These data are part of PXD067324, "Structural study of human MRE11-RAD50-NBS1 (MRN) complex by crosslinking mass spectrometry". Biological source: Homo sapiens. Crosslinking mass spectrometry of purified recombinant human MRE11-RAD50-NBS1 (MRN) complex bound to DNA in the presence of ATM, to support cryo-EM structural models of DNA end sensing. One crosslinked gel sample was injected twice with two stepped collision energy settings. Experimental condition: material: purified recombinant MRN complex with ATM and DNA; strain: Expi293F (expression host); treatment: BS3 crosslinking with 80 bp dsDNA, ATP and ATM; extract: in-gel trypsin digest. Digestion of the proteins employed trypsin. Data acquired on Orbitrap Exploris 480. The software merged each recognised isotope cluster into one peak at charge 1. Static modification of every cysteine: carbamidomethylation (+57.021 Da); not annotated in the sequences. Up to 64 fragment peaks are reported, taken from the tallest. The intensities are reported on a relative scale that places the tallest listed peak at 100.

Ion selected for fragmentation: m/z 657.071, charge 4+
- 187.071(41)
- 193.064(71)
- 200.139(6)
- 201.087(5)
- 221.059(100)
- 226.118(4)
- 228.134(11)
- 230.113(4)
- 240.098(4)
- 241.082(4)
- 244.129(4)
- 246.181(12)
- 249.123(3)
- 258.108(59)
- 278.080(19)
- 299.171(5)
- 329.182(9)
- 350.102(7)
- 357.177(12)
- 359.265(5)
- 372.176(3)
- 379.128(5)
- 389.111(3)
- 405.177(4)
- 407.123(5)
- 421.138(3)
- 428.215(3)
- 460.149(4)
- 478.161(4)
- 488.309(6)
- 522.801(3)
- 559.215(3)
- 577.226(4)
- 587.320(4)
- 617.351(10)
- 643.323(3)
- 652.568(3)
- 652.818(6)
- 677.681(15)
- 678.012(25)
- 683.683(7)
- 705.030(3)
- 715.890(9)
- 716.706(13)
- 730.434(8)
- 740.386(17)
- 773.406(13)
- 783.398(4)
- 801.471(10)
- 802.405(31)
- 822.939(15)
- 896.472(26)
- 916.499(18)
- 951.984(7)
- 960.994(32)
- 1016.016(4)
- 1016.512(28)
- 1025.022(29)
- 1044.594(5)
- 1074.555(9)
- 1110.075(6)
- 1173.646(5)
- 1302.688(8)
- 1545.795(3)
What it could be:
1) GM(+31.99)GEAVQEFVDKEEKDAIEELVK, probability 0.90
PTMs: dioxidation on M2
Chemical formula: C112H181N27O43S
Calculated mass: 2624.2527 Da
Intensity explained: 92%
Cleavages seen: 20 of 22
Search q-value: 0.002
Fragment ions:
| m/z | ion |
|---|---|
| 187.071 | internal-GE |
| 193.064 | a2+ |
| 200.139 | internal-VQ-CO |
| 201.087 | internal-EA |
| 221.059 | b2+ |
| 228.134 | internal-VQ |
| 230.113 | internal-QE-CO |
| 240.098 | internal-QE-H2O |
| 244.129 | internal-DK |
| 246.181 | y2+ |
| 258.108 | internal-QE |
| 278.080 | b3+ |
| 299.171 | internal-AVQ |
| 350.102 | internal-M(+31.99)GE |
| 357.177 | internal-VQE |
| 359.265 | y3+ |
| 372.176 | internal-IEE |
| 379.128 | a4+ |
| 389.111 | b4-H2O+ |
| 405.177 | internal-QEF |
| 407.123 | b4+ |
| 421.138 | internal-M(+31.99)GEA |
| 428.215 | internal-EAVQ |
| 460.149 | b5-H2O+ |
| 478.161 | b5+ |
| 488.309 | y4+ |
| 522.801 | y9++ |
| 559.215 | b6-H2O+ |
| 577.226 | b6+ |
| 587.320 | y10++ |
| 617.351 | y5+ |
| 652.568 | prec-H2O++++ |
| 652.818 | prec-NH3++++ |
| 683.683 | y17+++ |
| 715.890 | y12++ |
| 716.706 | y18+++ |
| 730.434 | y6+ |
| 740.386 | y19+++ |
| 773.406 | y13++ |
| 783.398 | y20+++ |
| 801.471 | y7+ |
| 802.405 | y21+++ |
| 822.939 | y14++ |
| 896.472 | y15++ |
| 916.499 | y8+ |
| 951.984 | y16-H2O++ |
| 960.994 | y16++ |
| 1016.016 | y17-H2O++ |
| 1016.512 | y17-NH3++ |
| 1025.022 | y17++ |
| 1044.594 | y9+ |
| 1074.555 | y18++ |
| 1110.075 | y19++ |
| 1173.646 | y10+ |
| 1302.688 | y11+ |
| 1545.795 | y13+ |